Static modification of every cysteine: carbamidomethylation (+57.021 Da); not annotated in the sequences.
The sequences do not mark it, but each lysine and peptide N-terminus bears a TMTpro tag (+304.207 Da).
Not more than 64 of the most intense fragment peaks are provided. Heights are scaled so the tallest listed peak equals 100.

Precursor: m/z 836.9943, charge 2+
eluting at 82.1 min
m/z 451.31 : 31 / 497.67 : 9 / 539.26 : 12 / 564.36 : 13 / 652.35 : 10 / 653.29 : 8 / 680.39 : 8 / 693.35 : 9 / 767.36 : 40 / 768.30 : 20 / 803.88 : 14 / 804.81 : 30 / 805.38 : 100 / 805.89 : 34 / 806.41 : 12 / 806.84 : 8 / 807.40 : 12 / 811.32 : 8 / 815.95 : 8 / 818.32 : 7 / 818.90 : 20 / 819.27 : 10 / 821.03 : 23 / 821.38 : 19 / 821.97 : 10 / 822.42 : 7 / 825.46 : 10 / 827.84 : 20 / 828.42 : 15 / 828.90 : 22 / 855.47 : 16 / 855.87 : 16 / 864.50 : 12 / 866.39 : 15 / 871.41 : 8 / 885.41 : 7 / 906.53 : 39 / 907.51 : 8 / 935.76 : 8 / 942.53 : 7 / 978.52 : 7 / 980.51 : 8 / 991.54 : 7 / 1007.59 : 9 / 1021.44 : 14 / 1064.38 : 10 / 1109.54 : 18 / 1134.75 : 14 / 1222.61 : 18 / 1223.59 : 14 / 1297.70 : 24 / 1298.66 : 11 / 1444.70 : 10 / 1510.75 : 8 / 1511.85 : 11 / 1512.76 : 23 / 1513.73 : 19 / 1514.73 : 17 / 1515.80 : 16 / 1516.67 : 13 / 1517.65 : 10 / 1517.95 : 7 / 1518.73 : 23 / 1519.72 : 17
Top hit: AYLDVNELK, 0.99
Monoisotopic mass: 1671.9693 Da
Bond coverage: 8 of 8
Fragment ions:
451.31  y1+
539.26  b2+
564.36  y2+
652.35  b3+
693.35  y3+
767.36  b4+
768.30  b4+ iso1
827.84  prec-H2O++
866.39  b5+
906.53  y5+
907.51  y5+ iso1
980.51  b6+
1021.44  y6+
1109.54  b7+
1134.75  y7+
1222.61  b8+
1223.59  b8+ iso1
1297.70  y8+
1298.66  y8+ iso1

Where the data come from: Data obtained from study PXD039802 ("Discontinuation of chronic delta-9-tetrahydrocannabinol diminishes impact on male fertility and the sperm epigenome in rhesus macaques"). The origin of the sample is Macaca mulatta. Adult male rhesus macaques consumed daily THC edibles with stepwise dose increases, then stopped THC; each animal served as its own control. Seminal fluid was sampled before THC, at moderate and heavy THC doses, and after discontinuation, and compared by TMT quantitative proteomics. Experimental condition: run type: fraction series; material: seminal fluid; mixed conditions: pre-THC, moderate THC, heavy THC and post-discontinuation samples plus pooled reference. Proteins were digested with trypsin. Measured on Orbitrap Fusion. MS2 resolution: low (0.5 m/z tolerance).